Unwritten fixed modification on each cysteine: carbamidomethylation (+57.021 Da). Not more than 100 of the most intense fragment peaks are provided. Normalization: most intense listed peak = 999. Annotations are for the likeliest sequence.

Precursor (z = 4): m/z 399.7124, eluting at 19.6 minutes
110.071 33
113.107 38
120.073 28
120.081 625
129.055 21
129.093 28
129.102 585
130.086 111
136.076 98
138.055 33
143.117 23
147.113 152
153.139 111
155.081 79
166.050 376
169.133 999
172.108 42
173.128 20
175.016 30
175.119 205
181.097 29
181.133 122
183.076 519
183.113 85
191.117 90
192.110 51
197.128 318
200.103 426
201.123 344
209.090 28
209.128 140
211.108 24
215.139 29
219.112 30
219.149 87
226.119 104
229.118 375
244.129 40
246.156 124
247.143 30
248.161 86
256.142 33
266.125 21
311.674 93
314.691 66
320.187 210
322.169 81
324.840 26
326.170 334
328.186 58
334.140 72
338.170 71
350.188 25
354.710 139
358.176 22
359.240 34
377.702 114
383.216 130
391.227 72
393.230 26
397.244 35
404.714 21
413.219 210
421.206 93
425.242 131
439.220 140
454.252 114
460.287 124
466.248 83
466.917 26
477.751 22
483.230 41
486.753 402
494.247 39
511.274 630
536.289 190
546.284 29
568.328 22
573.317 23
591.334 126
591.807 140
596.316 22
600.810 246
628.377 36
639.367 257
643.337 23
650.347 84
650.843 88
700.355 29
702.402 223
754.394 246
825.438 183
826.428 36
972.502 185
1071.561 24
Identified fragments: 169.133 = PV-CO internal, 511.274 = y5, 120.081 = imm. F, 183.076 = b2-NH3, 200.103 = b2, 486.753 = y9++, 229.118 = VE internal, 201.123 = VE-CO internal, 326.170 = PVE internal, 197.128 = PV internal, 639.367 = y6, 754.394 = y7, 600.810 = y11++, 413.219 = y8++, 320.187 = y6++, 175.119 = y1, 536.289 = y10++, 972.502 = y9, 825.438 = y8, 591.807 = y11-H2O++, 425.242 = PVEV internal, 383.216 = y3, 246.156 = y2, 377.702 = y7++, 454.252 = y4, 226.119 = QP internal, 311.674 = y6-NH3++, 191.117 = FA-CO internal, 650.843 = y12++ isotope, 219.149 = VF-CO internal, 650.347 = y12++, 466.248 = y13+++, 334.140 = FAD internal, 328.186 = VEV internal, 192.110 = y3++, 172.108 = a2, 244.129 = DK internal, 494.247 = y5-NH3, 256.142 = y5++, 110.071 = imm. H, 219.112 = FA internal, 247.143 = VF internal, 324.840 = y9+++, 211.108 = VE-H2O internal, 1071.561 = y10, 477.751 = y9-H2O++, 266.125 = GAH internal
Proposed peptide: AQPVEVFADKGAHAR
Chance of being right: 99%
Formula: C70H110N22O21 | Cleavages seen: 13 of 14 | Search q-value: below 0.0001 | From protein: Glutathione synthetase (gshB, Q9ABS9) | Residues: 55-69 | Observed mass: 1594.820 Da | Order not shown by the fragments: A1-Q2

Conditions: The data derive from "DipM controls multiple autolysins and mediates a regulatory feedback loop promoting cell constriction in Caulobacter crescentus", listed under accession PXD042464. The sample was obtained from Caulobacter vibrioides. Experimental condition: strain: NA1000 derivative; material: cells; extract: anti-FLAG co-immunoprecipitation after formaldehyde crosslinking. The proteins had been digested by trypsin. Mass spectrometer: Q Exactive Plus. Fragmentation method: HCD.